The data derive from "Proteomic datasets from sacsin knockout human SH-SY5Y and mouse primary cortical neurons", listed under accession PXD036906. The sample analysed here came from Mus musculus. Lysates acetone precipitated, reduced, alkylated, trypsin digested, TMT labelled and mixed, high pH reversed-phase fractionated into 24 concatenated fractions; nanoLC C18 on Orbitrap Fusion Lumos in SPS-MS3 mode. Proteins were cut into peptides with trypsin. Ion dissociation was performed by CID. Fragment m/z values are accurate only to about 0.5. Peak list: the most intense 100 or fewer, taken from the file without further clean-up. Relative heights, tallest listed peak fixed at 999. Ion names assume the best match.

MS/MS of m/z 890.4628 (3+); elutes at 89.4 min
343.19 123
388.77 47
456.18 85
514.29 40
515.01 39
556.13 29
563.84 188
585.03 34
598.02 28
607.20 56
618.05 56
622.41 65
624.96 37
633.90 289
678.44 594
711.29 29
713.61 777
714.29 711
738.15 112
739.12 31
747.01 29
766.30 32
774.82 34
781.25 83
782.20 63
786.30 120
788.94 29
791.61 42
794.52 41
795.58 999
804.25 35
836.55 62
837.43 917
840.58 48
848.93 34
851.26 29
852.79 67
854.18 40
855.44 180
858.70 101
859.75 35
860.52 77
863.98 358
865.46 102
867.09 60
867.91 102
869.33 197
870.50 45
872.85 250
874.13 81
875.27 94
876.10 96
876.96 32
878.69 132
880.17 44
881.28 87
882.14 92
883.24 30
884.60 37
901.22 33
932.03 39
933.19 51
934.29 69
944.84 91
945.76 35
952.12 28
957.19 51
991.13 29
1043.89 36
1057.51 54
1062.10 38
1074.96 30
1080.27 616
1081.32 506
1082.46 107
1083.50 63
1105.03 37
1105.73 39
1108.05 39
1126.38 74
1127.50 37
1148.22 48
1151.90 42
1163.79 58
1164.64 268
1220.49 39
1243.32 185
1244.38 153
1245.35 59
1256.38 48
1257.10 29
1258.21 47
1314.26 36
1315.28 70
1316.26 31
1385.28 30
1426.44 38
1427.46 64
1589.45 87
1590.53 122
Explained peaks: y4 at 456.18 | y5 at 585.03 | y7 at 781.25 | y10 at 1080.27 | y11 at 1243.32 | b11 at 1126.38 | b11++ at 563.84 | b14++ at 678.44 | b15 at 1426.44 | b15++ at 713.61 | b16 at 1589.45 | b16++ at 795.58 | b18++ at 901.22 | b19++ at 944.84 | y8-NH3 at 851.26 | b13-H2O++ at 633.90 | b16-H2O++ at 786.30 | y10 M+1 at 1081.32 | b11 M+1 at 1127.50 | y11 M+1 at 1244.38
Suggested sequence: [TMT6plex]-AAGPQSSGAAVSAAAYPDSPVELPAR (prob. 90%)
Modified residues: a TMT 6/10/11-plex tag on the N-terminus
Molecular formula: C113[13C]4H186N31[15N]O39
Calculated monoisotopic mass: 2668.3659 Da
Share of listed intensity explained: 42%
Bond coverage: 8 of 25
Protein's organism: Mus musculus
Stretches of unproven order: A1-V11, S12-A14, P17-D18, P20-V21, L23-R26